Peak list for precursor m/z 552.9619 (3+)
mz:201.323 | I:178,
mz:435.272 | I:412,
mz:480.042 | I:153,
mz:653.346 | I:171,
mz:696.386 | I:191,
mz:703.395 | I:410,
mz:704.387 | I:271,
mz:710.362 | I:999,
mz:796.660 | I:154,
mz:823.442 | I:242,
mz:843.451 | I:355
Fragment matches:
435.272	b4
653.346	y5
703.395	b7
710.362	y6
823.442	y7
Assignment: HLLAPGNMLGSFMIR (highly likely)
Mods: none
Mass error: -0.1 ppm
Explained intensity: 63%
Cleavages seen: 5 of 14
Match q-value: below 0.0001
Protein match: Tyrosine-protein kinase HCK (Hck, P08103)
Position in protein: 155-169
Measured neutral mass: 1655.864 Da
Order taken from the database: H1-A4, P5-N7, S11-R15

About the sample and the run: The sample was obtained from Mus musculus. Peptides were generated by digestion with trypsin. Tandem mass spectra were obtained on Orbitrap Exploris 480 by means of HCD fragmentation.